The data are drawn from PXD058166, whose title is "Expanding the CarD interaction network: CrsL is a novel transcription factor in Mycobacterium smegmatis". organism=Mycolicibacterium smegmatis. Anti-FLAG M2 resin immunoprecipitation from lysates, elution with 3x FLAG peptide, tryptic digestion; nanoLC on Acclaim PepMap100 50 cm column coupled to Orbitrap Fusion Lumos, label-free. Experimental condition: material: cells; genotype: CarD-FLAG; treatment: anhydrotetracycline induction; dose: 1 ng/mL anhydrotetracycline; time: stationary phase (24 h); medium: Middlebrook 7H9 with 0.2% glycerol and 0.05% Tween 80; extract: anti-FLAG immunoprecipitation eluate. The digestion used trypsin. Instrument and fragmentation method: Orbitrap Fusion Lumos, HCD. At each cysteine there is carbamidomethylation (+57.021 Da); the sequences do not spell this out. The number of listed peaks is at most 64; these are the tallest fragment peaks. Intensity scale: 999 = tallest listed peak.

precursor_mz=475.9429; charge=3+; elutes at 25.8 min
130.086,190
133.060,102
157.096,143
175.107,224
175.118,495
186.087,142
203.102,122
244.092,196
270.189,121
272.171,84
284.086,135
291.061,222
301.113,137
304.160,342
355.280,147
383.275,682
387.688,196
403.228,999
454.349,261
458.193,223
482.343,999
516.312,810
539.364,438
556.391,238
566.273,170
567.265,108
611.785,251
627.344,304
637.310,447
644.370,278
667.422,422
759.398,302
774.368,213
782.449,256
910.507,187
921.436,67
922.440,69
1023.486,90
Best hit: RIIVGQDQLVER (99%)
PTMs: none
Precursor error: -2.2 ppm
Matched intensity: 71%
Bond coverage: 10 of 11
Measured neutral mass: 1424.807 Da
Fragment ions:
- internal VG, 157.096
- y1, 175.118
- internal GQ, 186.087
- internal QD, 244.092
- b2, 270.189
- internal GQD, 301.113
- y2, 304.160
- a3, 355.280
- b3, 383.275
- y3, 403.228
- a4, 454.349
- b4, 482.343
- y4, 516.312
- b5, 539.364
- y5-NH3, 627.344
- y5, 644.370
- b6, 667.422
- y6, 759.398
- b7, 782.449
- b8, 910.507
Probable co-eluting peptide: TTAETFHAMYPR (3+, m/z 475.56): b2 203.102, y2 272.171, y4 566.273, y5 637.310, y6 774.368, y7 921.436